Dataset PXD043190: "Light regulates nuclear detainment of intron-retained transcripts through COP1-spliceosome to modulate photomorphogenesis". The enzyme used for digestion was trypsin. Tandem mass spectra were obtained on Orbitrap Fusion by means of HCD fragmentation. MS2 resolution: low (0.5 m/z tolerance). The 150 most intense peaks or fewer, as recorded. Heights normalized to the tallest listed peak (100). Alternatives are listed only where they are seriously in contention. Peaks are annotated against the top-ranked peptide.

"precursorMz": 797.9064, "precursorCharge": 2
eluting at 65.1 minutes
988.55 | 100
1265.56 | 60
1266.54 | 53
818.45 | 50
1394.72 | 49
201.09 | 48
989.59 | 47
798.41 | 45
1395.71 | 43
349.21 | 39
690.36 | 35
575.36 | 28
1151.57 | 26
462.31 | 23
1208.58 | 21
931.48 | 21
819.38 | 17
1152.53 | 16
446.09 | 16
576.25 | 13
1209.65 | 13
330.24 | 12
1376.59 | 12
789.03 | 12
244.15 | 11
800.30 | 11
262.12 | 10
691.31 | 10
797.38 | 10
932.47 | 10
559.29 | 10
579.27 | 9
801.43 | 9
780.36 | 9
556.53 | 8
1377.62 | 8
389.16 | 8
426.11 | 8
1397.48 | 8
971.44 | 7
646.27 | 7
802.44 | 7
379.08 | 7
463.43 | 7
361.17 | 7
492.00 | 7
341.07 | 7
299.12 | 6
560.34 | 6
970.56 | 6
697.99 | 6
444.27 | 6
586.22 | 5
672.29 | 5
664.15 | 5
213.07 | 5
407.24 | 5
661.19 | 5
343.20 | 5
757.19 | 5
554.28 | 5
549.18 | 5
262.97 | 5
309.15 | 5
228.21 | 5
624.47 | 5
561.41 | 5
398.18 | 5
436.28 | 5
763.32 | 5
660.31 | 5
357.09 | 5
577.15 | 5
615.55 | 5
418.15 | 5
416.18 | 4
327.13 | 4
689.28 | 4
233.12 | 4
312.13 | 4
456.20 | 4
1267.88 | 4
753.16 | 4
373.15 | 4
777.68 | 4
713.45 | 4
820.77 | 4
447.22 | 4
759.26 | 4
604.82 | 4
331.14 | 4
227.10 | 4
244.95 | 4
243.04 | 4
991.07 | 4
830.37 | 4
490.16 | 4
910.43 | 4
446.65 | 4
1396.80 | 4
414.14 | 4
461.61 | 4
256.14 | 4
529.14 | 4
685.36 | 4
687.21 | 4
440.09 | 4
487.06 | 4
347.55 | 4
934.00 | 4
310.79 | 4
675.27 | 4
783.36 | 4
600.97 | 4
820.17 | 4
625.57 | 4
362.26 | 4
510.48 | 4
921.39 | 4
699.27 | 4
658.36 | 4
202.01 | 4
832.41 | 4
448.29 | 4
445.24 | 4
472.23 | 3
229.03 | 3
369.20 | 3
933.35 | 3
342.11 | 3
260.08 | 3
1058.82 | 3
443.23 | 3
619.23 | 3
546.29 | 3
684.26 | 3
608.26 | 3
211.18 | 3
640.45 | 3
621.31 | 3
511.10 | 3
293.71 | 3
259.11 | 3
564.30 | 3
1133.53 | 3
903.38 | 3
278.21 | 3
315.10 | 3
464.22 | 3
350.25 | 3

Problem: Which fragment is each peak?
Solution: y2 +SR 262.12 | y3 +S 349.21 | y4 +L 462.31 | y5 +L 575.36 | y6 +D 690.36 | y7 +Q 818.45 | y8 +L 931.48 | y9 +G 988.55 | y10 +Y 1151.57 | y11 +G 1208.58 | y12 +G 1265.56 | y13 +E 1394.72 | b2 +TV 201.09 | b3 +E 330.24 | y2-18 244.15 | y9-18 970.56 | y13-18 1376.59 | b3-18 312.13 | b4-18 369.20 | b5-18 426.11 | b7-18 646.27 | a5 416.18 | a6 579.27 | prec-18^2 789.03 | y3 iso1 350.25 | y4 iso1 463.43 | y5 iso1 576.25 | y6 iso1 691.31 | y7 iso1 819.38 | y8 iso1 932.47 | y9 iso1 989.59 | y10 iso1 1152.53 | y11 iso1 1209.65 | y12 iso1 1266.54 | y13 iso1 1395.71

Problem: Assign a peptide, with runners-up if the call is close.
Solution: {"TVEGGYGLQDLLSSR": "99%"}

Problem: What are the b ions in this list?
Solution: b2 and b3.

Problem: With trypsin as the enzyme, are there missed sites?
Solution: The peptide contains none.

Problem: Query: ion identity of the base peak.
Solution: You are looking at y9 at m/z 988.55, which corresponds to the last 9 residues (GLQDLLSSR), charge 1+.